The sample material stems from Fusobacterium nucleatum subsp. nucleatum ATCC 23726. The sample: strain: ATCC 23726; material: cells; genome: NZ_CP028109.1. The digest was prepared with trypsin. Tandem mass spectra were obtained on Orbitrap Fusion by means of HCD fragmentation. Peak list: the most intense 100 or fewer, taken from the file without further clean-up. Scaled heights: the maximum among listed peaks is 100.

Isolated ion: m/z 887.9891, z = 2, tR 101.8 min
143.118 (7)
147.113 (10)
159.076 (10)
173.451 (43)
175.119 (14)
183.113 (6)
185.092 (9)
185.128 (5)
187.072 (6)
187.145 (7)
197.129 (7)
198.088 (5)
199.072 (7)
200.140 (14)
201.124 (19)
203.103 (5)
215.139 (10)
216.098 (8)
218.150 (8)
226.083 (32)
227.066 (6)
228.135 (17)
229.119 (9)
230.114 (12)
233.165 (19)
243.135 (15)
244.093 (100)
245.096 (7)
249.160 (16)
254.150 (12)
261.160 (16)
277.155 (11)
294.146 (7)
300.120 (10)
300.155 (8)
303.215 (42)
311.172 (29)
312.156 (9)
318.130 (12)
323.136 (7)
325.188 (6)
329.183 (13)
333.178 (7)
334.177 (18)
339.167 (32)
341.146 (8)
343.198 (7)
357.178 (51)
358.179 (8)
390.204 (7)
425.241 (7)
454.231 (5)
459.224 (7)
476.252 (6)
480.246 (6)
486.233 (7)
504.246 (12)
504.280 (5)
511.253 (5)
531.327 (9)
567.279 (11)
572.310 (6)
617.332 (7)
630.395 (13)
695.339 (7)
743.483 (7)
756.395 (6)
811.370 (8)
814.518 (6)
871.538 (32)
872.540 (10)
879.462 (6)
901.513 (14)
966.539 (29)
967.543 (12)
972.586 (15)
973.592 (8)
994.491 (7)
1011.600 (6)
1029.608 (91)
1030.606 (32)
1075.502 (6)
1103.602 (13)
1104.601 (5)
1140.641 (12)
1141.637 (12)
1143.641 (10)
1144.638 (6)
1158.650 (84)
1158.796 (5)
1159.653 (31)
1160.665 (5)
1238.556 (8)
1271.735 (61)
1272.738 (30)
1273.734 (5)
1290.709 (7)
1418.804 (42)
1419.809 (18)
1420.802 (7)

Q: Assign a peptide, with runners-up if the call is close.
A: ENIFLEGTGALVLDRK
Est. probability: 99%

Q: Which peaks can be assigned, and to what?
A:
m/z 147.113: y1
m/z 159.076: internal GT
m/z 185.128: internal AL
m/z 200.140: internal NI-CO
m/z 201.124: internal LD-CO
m/z 215.139: internal LE-CO
m/z 216.098: a2
m/z 226.083: b2-H2O
m/z 227.066: b2-NH3
m/z 228.135: internal NI
m/z 229.119: internal LD
m/z 230.114: internal TGA
m/z 233.165: internal IF-CO
m/z 243.135: internal LE
m/z 244.093: b2
m/z 245.096: b2 isotope
m/z 261.160: internal IF
m/z 303.215: y2
m/z 329.183: a3
m/z 339.167: b3-H2O
m/z 343.198: internal TGAL
m/z 357.178: b3
m/z 358.179: b3 isotope
m/z 390.204: internal FLE
m/z 476.252: a4
m/z 486.233: b4-H2O
m/z 504.246: b4
m/z 531.327: y4
m/z 617.332: b5
m/z 630.395: y5
m/z 743.483: y6
m/z 814.518: y7
m/z 871.538: y8
m/z 872.540: y8 isotope
m/z 972.586: y9
m/z 973.592: y9 isotope
m/z 1011.600: y10-H2O
m/z 1029.608: y10
m/z 1030.606: y10 isotope
m/z 1140.641: y11-H2O
m/z 1141.637: y11-H2O isotope
m/z 1158.650: y11
m/z 1159.653: y11 isotope
m/z 1160.665: y11 2nd isotope
m/z 1271.735: y12
m/z 1272.738: y12 isotope
m/z 1273.734: y12 2nd isotope
m/z 1418.804: y13
m/z 1419.809: y13 isotope
m/z 1420.802: y13 2nd isotope
Probably mixed in: ADIEAGTLALNDKIDEDAIQSFDAK (3+), giving b2 187.072, y2 218.150, b3 300.155, y3 333.178, y4 480.246, y5 567.279, y6 695.339, y8 879.462, y9 994.491, y11 1238.556